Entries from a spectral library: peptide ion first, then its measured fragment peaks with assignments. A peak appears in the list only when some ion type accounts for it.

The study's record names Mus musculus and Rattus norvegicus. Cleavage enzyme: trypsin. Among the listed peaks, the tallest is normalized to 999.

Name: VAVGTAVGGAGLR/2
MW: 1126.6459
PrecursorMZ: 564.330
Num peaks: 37
129.102 39 internal VG-28
143.118 502 a2
145.097 27 internal TA-28
157.097 33 internal VG
158.092 35 y1-17
159.076 26 internal GT
171.113 724 b2
173.092 33 internal TA
175.120 146 y1
212.102 83 internal GTA-18
228.135 51 internal AVG
230.115 33 internal GTA
240.133 74 internal VGT-18
242.149 36 internal AGL
258.145 76 internal VGT
270.181 57 b3
327.202 26 b4
328.197 44 y3-17
329.182 108 internal AVGT
345.222 34 y3
392.226 105 y9-18^2+
410.238 77 b5-18
420.738 94 y10-18^2+
470.270 83 y11-18^2+
473.282 139 y5
481.276 82 b6-18
499.287 32 b6
505.791 56 y12-18^2+
530.304 870 y6
629.372 653 y7
700.409 441 y8
801.456 276 y9
858.478 999 y10
939.529 66 y11-18
957.547 308 y11
1010.569 36 y12-18
1028.588 68 y12
Conf.: 99%

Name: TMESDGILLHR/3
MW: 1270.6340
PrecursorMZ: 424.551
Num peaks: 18
102.055 143 immonium E
104.053 251 immonium M
110.071 540 immonium H
175.119 905 y1
205.100 604 a2
233.095 204 b2
260.089 98 internal SDG
269.677 96 y4^2+
286.140 355 internal DGI
295.150 84 y2-17
312.177 433 y2
354.730 76 y6^2+
511.279 56 y9-18^2+
538.345 999 y4
651.426 115 y5
708.455 302 y6
823.476 182 y7
910.505 165 y8
Conf.: 99%

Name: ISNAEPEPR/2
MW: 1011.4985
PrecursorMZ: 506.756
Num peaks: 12
173.128 222 a2
201.123 142 b2
202.083 124 internal SN
255.146 90 y2-17
272.172 531 y2
402.160 116 internal SNAE
481.236 90 y4-17
498.268 999 y4
627.309 148 y5
698.342 185 y6
812.400 458 y7
899.417 507 y8
Conf.: 99%

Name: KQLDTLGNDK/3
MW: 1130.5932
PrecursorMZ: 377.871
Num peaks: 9
129.102 461 y1-18
130.087 127 y1-17
147.113 138 y1
262.141 199 y2
370.246 108 b3
433.203 999 y4
485.273 187 b4
568.309 210 b5-18
586.317 214 b5
Conf.: 99%

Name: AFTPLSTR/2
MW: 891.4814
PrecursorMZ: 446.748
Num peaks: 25
112.087 25 immonium R-17
120.081 551 immonium F
158.092 26 y1-17
175.119 174 y1
183.149 92 internal PL-28
191.118 546 a2
211.143 36 internal PL
219.113 322 b2
249.123 52 internal FT
259.139 19 y2-17
276.167 17 y2
287.171 391 y5^2+
320.161 51 b3
328.690 165 y6-18^2+
337.694 49 y6^2+
346.171 28 y3-17
363.198 234 y3
402.221 90 y7-18^2+
459.263 21 internal FTPL
476.283 285 y4
555.325 28 y5-18
556.310 50 y5-17
573.335 999 y5
657.363 26 y6-17
674.383 287 y6
Conf.: 99%